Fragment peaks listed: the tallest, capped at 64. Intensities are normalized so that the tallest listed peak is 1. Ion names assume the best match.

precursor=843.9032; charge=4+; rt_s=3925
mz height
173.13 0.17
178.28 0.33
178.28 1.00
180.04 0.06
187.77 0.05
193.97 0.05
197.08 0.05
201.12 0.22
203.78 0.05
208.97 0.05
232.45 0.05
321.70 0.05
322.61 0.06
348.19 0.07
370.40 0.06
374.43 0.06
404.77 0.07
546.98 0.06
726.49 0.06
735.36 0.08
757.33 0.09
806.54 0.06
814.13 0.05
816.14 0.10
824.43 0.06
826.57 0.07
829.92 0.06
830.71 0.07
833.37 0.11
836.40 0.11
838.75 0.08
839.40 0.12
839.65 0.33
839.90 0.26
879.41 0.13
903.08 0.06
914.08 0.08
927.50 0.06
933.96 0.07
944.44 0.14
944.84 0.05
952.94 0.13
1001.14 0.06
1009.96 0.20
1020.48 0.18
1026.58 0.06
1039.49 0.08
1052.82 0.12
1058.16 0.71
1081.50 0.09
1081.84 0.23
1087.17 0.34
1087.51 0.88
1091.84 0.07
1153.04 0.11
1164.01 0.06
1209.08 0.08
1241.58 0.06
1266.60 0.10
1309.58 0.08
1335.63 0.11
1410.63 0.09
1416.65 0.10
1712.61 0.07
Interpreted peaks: 173.13 [a2], 201.12 [b2], 348.19 [int SFI], 839.40 [precursor-18^4+], 839.65 [precursor-17^4+], 839.90 [precursor-17^4+ isotope], 879.41 [y15^2+], 944.44 [y24^3+], 952.94 [y16^2+], 1001.14 [y26^3+], 1009.96 [y17^2+], 1058.16 [y29^3+], 1087.17 [y30^3+], 1087.51 [y30^3+ isotope], 1309.58 [y11], 1410.63 [y12]
Call: LSGGGAVYHDLGNLNFSFITKDDGDSFHNFK
Chance of being right: 0.90
Elemental formula: C152H218N40O48
Error: -0.3 ppm
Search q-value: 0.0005
Protein: Lipoate-protein ligase LplJ (lplJ, O07608)
Location: 70-100
Taxon: Bacillus subtilis
Observed mass: 3371.584 Da

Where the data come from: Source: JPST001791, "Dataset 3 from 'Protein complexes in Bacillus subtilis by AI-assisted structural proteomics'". The sample was sourced from Bacillus subtilis subsp. subtilis str. 168. The sample: strain: 168; material: cells, soluble proteome; treatment: in-cell crosslinking with DSSO; extract: crosslinked peptides enriched by cation exchange and size exclusion chromatography. Protease for the digest: trypsin. Mass spectrometer: Orbitrap Fusion Lumos.